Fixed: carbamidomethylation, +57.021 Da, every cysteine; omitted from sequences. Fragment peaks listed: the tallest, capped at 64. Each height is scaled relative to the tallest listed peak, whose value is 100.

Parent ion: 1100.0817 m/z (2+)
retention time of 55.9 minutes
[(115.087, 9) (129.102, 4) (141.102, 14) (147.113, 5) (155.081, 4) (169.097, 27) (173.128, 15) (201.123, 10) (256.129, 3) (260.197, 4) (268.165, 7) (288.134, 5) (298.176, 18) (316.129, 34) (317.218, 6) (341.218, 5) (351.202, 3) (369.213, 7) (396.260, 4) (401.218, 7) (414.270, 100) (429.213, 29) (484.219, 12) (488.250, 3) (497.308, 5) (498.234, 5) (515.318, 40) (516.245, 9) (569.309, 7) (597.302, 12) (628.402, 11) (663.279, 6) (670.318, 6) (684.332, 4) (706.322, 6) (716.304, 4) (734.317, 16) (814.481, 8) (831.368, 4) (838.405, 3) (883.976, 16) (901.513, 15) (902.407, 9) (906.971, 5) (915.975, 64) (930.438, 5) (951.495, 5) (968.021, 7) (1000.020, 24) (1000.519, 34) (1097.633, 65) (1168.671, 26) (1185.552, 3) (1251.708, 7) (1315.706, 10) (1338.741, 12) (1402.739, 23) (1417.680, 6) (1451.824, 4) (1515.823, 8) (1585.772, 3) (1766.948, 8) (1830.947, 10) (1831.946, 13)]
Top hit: SLPAPW[Dioxidation]LSM[Oxidation]APVSWITPGLK [90%]
Precursor mass error: +1.9 ppm
Matched intensity: 92%
Bonds covered: 16 of 19
Protein match: Alpha-1B-glycoprotein (A1BG, P04217)
Position in protein: 115-134
Taxon: Homo sapiens
Precursor neutral mass: 2198.149 Da
Order taken from the database: S1-L2, P5-W6, P11-V12
Ion assignments:
* 129.102 = y1-H2O
* 141.102 = int PA-CO
* 147.113 = y1
* 155.081 = int PG
* 169.097 = int PA
* 173.128 = a2
* 201.123 = b2
* 256.129 = int TPG
* 260.197 = y2
* 268.165 = int APV
* 288.134 = int PW[Dioxidation]-CO
* 298.176 = b3
* 316.129 = int PW[Dioxidation]
* 317.218 = y3
* 341.218 = a4
* 351.202 = b4-H2O
* 369.213 = b4
* 396.260 = y4-H2O
* 401.218 = int WIT
* 414.270 = y4
* 429.213 = int PW[Dioxidation]L
* 484.219 = int PAPW[Dioxidation]
* 488.250 = int SWIT
* 497.308 = y5-H2O
* 515.318 = y5
* 516.245 = int PW[Dioxidation]LS
* 597.302 = int PAPW[Dioxidation]L
* 628.402 = y6
* 663.279 = int PW[Dioxidation]LSM[Oxidation]
* 684.332 = b6
* 734.317 = int PW[Dioxidation]LSM[Oxidation]A
* 814.481 = y7
* 883.976 = y16-CH4SO 2+
* 901.513 = y8
* 906.971 = y16-H2O 2+
* 915.975 = y16 2+
* 951.495 = y17 2+
* 968.021 = y18-CH4SO 2+
* 1000.020 = y18 2+
* 1000.519 = y18 2+ 13C
* 1097.633 = y10
* 1168.671 = y11
* 1251.708 = y12-CH4SO
* 1315.706 = y12
* 1338.741 = y13-CH4SO
* 1402.739 = y13
* 1451.824 = y14-CH4SO
* 1515.823 = y14
* 1766.948 = y16-CH4SO
* 1830.947 = y16
* 1831.946 = y16 13C

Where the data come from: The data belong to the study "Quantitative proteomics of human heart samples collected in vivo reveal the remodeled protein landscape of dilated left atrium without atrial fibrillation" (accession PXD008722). Sample organism: Homo sapiens. Conditions of this sample: material: right atrium biopsy; clinical group: mitral valve regurgitation; fraction: 7. The sample was digested using trypsin. MS/MS on Q Exactive, fragmentation by HCD.